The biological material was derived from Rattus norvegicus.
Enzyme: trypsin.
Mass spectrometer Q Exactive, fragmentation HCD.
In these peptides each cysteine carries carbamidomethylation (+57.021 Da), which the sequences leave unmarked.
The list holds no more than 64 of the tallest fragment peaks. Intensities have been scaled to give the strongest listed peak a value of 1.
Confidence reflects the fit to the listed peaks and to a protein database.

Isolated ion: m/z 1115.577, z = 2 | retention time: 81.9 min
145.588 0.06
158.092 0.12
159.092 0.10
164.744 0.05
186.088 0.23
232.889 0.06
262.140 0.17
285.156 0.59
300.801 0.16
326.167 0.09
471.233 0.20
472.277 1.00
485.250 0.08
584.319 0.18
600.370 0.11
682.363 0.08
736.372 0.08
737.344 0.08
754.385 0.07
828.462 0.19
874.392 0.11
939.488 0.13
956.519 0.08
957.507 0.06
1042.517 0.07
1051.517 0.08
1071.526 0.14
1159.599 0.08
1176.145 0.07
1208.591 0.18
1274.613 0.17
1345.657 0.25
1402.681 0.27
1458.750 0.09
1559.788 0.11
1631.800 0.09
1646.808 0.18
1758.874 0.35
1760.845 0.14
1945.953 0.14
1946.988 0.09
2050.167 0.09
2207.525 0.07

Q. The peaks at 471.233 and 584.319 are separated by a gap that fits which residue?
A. The residue matching the gap of 113.086 is leucine or isoleucine (L/I), residue mass 113.084.

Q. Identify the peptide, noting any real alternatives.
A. NAVWLSTIHHDQPMKPLDK
Confidence in the match: confident

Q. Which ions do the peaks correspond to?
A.
158.09	a2
159.09	immonium W
186.09	b2
262.14	y2
285.16	b3
471.23	b4
472.28	y4
485.25	int QPMK
584.32	b5
600.37	y5
754.39	b7-H2O
828.46	y7
939.49	y8-NH3
956.52	y8
1042.52	b18 2+
1159.60	b10
1208.59	y10
1274.61	b11
1345.66	y11
1402.68	b12
1458.75	y12
1559.79	y13
1646.81	y14
1758.87	b15

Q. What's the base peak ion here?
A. Peak m/z 472.277 -> y4: the last 4 residues (PLDK), charge 1+.

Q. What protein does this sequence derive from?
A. UDP-glucuronosyltransferase 2B17 (Ugt2b17, P08542), residues 442 to 460; number of other genes with the same peptide: 1.